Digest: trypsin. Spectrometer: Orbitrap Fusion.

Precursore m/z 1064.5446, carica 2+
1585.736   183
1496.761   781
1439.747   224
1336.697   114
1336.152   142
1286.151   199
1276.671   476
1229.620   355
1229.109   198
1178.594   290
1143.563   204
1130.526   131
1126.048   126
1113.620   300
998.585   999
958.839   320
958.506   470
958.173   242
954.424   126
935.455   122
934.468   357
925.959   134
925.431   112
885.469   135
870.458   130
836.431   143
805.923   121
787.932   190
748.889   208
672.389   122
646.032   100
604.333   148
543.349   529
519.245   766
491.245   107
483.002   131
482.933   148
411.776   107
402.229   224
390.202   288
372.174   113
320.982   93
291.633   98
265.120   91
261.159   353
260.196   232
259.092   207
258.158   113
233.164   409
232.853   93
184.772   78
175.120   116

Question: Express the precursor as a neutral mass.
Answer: From (m/z − 1.00728) × 2 we get 2127.075 Da.

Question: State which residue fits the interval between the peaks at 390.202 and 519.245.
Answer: For a gap of 129.043, the match is glutamate (E), with residue mass 129.043.

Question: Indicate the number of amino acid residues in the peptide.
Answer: Length: 18 residues.

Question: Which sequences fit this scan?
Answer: FIEEIGYYDPTKEPSVIK - very strong, 99%

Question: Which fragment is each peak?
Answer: 260.196: y(2) +IK | 543.349: y(5) +PSV | 672.389: y(6) +E | 998.585: y(9) +PTK | 1113.620: y(10) +D | 1276.671: y(11) +Y | 1439.747: y(12) +Y | 1496.761: y(13) +G | 748.889: y(13)^2+ | 934.468: y(16)^2+ +EEI | 261.159: b(2) +FI | 390.202: b(3) +E | 519.245: b(4) +E | 1585.736: b(13) | 925.959: b(16)-H2O^2+ | 233.164: a(2) | 259.092: internal EE | 372.174: internal IEE

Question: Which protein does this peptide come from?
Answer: Small ribosomal subunit protein bS16 (rpsP, C0D9Z4, [Clostridium] asparagiforme), residues 33 to 50.

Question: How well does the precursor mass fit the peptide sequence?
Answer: Referenced to the computed m/z of 1064.5461, the error is -1.4 ppm.

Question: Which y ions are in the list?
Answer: y2, y5, y6, y9, y10, y11, y12, y13 and y16.